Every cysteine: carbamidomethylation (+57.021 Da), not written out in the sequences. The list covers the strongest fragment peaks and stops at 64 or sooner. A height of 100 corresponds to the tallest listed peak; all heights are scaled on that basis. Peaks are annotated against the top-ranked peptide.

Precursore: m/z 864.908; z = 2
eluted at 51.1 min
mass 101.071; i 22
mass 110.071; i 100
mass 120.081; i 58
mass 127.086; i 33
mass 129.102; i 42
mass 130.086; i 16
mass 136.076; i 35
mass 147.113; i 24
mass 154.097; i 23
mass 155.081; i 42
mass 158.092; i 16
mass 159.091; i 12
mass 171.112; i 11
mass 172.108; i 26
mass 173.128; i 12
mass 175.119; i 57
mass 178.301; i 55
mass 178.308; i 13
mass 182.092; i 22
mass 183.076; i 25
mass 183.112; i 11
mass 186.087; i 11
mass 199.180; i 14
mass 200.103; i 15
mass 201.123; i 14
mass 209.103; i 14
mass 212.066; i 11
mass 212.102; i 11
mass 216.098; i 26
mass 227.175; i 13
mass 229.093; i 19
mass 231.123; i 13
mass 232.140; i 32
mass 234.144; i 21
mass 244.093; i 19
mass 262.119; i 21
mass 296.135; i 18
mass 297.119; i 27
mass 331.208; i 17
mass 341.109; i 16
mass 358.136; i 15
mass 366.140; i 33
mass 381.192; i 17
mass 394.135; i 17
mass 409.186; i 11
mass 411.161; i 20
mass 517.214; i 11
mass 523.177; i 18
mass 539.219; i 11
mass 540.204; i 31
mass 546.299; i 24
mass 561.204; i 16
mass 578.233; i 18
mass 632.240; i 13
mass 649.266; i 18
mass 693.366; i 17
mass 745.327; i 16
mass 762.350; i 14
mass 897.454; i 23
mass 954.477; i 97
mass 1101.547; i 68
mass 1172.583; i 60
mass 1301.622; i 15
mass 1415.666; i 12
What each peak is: 175.119 [y1+ +R], 232.140 [y2+ +G], 331.208 [y3+ +V], 546.299 [y5+ +SQ], 693.366 [y6+ +F], 897.454 [y8+ +GF], 954.477 [y9+ +G], 1101.547 [y10+ +F], 1172.583 [y11+ +A], 1301.622 [y12+ +E], 1415.666 [y13+ +N], 200.103 [b2+ +QA], 158.092 [y1-NH3+], 182.092 [b2-H2O+], 183.076 [b2-NH3+], 296.135 [b3-H2O+], 297.119 [b3-NH3+], 411.161 [b4-NH3+], 539.219 [b5-H2O+], 540.204 [b5-NH3+], 101.071 [a1+], 172.108 [a2+], 186.087 [int AN], 216.098 [int SQ], 229.093 [int NN], 244.093 [int NE], 262.119 [int FGG], 358.136 [int NNE], 409.186 [int FGGF], 120.081 [imm(F)]
Top candidate: QANNEAFGGFFSQVGR
Certainty: near certain, 99%
Modified residues: none
Molecular formula: C76H109N23O24
Theoretical neutral mass: 1727.8016 Da
Cleavages seen: 12 of 15
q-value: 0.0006
Organism: Scylla paramamosain
Precursor neutral mass: 1727.801 Da
Order not shown by the fragments: Q1-A2, G9-F10, S12-Q13

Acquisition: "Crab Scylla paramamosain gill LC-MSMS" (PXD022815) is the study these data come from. The biological material was derived from Scylla paramamosain. Cleavage enzyme: trypsin. Mass spectrometer: Orbitrap Fusion Lumos. Fragmentation method: HCD.